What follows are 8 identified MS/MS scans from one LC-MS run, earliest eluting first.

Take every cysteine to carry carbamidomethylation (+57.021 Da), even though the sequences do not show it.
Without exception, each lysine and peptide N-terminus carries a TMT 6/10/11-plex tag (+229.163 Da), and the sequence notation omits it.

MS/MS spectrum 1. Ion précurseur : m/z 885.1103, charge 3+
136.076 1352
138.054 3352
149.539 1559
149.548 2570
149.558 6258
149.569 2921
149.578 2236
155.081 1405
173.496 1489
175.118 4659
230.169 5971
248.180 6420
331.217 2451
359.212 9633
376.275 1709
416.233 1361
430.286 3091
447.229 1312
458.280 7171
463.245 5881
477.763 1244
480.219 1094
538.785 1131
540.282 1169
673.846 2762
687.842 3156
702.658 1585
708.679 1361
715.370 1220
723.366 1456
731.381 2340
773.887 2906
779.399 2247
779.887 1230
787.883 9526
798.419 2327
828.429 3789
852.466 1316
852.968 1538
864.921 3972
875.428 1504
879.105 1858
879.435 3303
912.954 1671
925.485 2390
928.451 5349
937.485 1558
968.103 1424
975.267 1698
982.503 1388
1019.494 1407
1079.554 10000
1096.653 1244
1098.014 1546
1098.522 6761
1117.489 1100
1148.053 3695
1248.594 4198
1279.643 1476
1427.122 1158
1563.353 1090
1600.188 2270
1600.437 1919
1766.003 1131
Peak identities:
y12: 1079.554
b1: 359.212
b12^2: 787.883
b2: 458.280
y22^2: 1098.522
intact tag: 230.169
y10^2: 463.245
y18^2: 928.451
y1: 175.118
b14^2: 864.921
y9: 828.429
y23^2: 1148.053
prec-17^3: 879.435
b10^2: 687.842
a2: 430.286
a1: 331.217
y10: 925.485
y8: 731.381
b6: 798.419
prec-18^3: 879.105
b7-17: 937.485
y14: 1279.643
b11^2: 723.366
int PG: 155.081
y11: 982.503
immonium Y: 136.076
y4: 447.229
b7^2: 477.763
y12^2: 540.282
Match: EVPGADRYQEAEPGPPGGAVGSQR
Estimated probability: 99%

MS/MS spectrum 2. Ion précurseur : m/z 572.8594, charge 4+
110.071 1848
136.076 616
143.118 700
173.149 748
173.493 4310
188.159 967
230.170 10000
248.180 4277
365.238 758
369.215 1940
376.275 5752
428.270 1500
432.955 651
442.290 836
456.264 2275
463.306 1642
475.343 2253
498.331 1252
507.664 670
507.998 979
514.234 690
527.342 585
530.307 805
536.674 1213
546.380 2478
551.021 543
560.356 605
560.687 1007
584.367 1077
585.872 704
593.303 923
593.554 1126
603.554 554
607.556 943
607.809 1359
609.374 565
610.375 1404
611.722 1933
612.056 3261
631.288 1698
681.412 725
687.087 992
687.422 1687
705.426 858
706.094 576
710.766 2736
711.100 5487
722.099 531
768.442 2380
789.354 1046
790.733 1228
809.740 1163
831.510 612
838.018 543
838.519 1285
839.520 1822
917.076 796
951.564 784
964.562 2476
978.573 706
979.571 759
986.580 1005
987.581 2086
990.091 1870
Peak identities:
intact tag: 230.170
y1: 376.275
y11^3+i: 612.056
y7: 964.562
y5: 768.442
b2: 456.264
y11^3: 611.722
y2: 463.306
a2: 428.270
y3: 610.375
b9^3: 536.674
b10^3+i: 560.687
b8^3+i: 507.998
b6^3: 442.290
y11^2: 917.076
y4: 681.412
b8^3: 507.664
b10-17^2: 831.510
b10^3: 560.356
b11^3: 609.374
Match: PEPGKKPVSAFSK
Estimated probability: 99%

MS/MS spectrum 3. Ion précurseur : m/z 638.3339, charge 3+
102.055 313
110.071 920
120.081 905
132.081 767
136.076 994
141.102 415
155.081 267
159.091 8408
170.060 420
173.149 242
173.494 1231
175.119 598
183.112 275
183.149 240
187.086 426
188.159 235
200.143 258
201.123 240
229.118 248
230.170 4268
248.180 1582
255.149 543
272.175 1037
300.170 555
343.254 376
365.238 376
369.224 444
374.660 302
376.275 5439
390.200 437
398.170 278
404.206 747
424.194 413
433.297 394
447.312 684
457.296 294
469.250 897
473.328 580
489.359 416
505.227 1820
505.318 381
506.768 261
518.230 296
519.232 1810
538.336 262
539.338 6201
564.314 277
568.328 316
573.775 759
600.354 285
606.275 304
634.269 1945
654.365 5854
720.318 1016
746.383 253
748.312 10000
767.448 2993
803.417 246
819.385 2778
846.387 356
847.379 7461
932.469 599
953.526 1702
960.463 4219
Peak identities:
b4: 748.312
immonium W: 159.091
b5: 847.379
y2: 539.338
y3: 654.365
y1: 376.275
intact tag: 230.170
b6: 960.463
y4: 767.448
a5: 819.385
b3: 634.269
b2: 505.227
y5: 953.526
int LW-28: 272.175
a4: 720.318
immonium Y: 136.076
a6: 932.469
int LW: 300.170
b1: 390.200
immonium E: 102.055
a3: 606.275
int LD: 229.118
int LD-28: 201.123
Match: CDENVLWLDYK
Estimated probability: 99%

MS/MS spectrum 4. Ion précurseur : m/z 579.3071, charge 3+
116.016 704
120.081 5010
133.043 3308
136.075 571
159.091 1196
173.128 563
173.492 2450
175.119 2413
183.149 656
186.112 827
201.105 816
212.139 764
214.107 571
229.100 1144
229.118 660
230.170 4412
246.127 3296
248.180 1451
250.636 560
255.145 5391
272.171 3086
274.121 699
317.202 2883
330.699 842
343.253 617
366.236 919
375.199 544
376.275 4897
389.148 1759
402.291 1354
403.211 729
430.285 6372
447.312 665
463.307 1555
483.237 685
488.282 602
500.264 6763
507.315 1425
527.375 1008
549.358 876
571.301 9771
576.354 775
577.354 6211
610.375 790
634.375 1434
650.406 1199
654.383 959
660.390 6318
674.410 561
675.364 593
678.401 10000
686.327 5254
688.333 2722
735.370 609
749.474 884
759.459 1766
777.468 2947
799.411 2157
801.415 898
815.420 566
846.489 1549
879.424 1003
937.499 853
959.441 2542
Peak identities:
b4: 678.401
y5: 571.301
y4: 500.264
b2: 430.285
b4-18: 660.390
b3: 577.354
y2-17: 255.145
y6: 686.327
immonium F: 120.081
intact tag: 230.170
immonium C(cam): 133.043
int CL-28: 246.127
y2: 272.171
b5: 777.468
b1: 317.202
y8: 959.441
y1: 175.119
y7: 799.411
b5-18: 759.459
int CLD: 389.148
a2: 402.291
a4: 650.406
int PM: 229.100
a5: 749.474
a3: 549.358
b6: 937.499
int PM-28: 201.105
y3: 403.211
int CL: 274.121
y4-17: 483.237
int LD: 229.118
y4^2: 250.636
Match: SIFTVCLDAPMPR
Estimated probability: 99%

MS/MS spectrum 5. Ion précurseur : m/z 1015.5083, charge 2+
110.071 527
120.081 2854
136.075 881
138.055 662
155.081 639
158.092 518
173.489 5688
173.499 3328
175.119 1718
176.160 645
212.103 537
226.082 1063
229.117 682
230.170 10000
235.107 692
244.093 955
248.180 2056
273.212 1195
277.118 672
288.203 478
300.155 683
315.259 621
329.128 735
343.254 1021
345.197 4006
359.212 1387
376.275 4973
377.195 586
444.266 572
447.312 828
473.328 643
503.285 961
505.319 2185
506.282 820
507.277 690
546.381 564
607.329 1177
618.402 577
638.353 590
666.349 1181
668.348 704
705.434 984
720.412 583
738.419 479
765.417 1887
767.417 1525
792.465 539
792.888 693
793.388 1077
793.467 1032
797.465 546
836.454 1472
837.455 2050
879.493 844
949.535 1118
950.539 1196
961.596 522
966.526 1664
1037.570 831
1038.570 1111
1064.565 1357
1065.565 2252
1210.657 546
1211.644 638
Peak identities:
intact tag: 230.170
b1: 345.197
immonium F: 120.081
y1: 175.119
y8: 966.526
immonium Y: 136.075
y3: 377.195
y1-17: 158.092
Match: DPYTEQTISLFEAMR
Estimated probability: 90%

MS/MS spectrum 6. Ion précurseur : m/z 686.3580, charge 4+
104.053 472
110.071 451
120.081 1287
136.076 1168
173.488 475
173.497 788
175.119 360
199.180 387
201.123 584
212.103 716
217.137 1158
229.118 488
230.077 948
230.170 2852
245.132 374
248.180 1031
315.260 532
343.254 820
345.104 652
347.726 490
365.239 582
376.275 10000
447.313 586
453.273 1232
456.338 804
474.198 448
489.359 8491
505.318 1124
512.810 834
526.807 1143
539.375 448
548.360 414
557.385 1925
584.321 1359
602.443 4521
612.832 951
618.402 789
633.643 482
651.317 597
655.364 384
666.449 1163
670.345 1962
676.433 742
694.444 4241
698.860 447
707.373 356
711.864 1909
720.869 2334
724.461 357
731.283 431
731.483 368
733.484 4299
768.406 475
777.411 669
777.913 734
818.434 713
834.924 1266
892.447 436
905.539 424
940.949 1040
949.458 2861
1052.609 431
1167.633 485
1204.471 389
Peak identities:
y1: 376.275
intact tag: 230.170
y7^2: 584.321
immonium F: 120.081
y5^2: 453.273
y6^2: 526.807
y2: 505.318
b1: 343.254
a1: 315.260
y7: 1167.633
immonium M: 104.053
y6: 1052.609
y5: 905.539
Match: LGDTNERAMRMADFWLTEK
Estimated probability: 90%

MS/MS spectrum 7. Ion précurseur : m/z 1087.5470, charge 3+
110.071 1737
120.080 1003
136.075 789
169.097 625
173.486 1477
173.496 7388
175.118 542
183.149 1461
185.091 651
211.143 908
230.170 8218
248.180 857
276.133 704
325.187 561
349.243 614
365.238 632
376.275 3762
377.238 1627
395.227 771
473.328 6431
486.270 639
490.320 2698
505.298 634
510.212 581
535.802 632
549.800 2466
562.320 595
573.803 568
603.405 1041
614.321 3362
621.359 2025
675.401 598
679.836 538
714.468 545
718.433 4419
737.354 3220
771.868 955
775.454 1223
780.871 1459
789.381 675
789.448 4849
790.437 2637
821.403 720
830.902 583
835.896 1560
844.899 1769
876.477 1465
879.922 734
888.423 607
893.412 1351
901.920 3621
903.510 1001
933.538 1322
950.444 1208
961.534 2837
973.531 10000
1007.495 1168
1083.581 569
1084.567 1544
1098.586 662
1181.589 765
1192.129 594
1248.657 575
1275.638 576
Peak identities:
y7: 973.531
intact tag: 230.170
y5: 789.448
b4: 718.433
y1: 376.275
b13^2: 901.920
b8^2: 614.321
b10^2: 737.354
b6: 961.534
b2: 490.320
b7^2: 549.800
y3: 621.359
b12^2: 844.899
immonium H: 110.071
b1: 377.238
b12-18^2: 835.896
y8-17: 1084.567
y6: 876.477
int PL-28: 183.149
b11^2: 780.871
b13-17^2: 893.412
a6: 933.538
b5: 775.454
b14^2: 950.444
b3: 603.405
immonium F: 120.080
b11-18^2: 771.868
int PL: 211.143
y5^2: 395.227
int FQ: 276.133
b7: 1098.586
int PS: 185.091
int PLFQ: 486.270
int PA: 169.097
a1: 349.243
int GWHE: 510.212
y9: 1248.657
y8-18: 1083.581
int NPL: 325.187
b9^2: 679.836
Match: FIIDGWHEMDSQNPLFQPSPAMNK
Estimated probability: 99%

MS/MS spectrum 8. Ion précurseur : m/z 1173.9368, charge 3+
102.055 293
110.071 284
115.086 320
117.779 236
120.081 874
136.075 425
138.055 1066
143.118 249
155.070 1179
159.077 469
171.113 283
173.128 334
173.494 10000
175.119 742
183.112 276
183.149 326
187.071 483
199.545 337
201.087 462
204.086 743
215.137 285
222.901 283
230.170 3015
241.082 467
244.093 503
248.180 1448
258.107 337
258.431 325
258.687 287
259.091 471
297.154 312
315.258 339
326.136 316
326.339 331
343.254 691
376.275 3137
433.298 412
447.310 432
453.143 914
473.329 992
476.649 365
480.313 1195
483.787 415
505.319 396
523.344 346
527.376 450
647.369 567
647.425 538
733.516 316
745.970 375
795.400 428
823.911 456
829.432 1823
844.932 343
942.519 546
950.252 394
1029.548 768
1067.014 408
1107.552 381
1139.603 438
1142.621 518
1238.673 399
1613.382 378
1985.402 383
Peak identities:
intact tag: 230.170
y7: 829.432
b2: 480.313
immonium F: 120.081
y9: 1029.548
y1: 175.119
b1: 343.254
y8: 942.519
y10: 1142.621
b13^2: 823.911
b12^2: 795.400
immonium Y: 136.075
b9: 1238.673
b18-17^2: 1107.552
a1: 315.258
immonium E: 102.055
immonium H: 110.071
Match: IHPVSTM[Oxidation]VQGMYGIENEVFLSLPCVLNAR
Estimated probability: 85%

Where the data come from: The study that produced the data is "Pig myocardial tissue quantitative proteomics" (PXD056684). The sample was prepared from Sus scrofa domesticus. Sample conditions: strain: Large White; material: myocardial tissue. Proteins were cut into peptides with trypsin. Peptides were fragmented with HCD and the spectra were recorded on Orbitrap Fusion.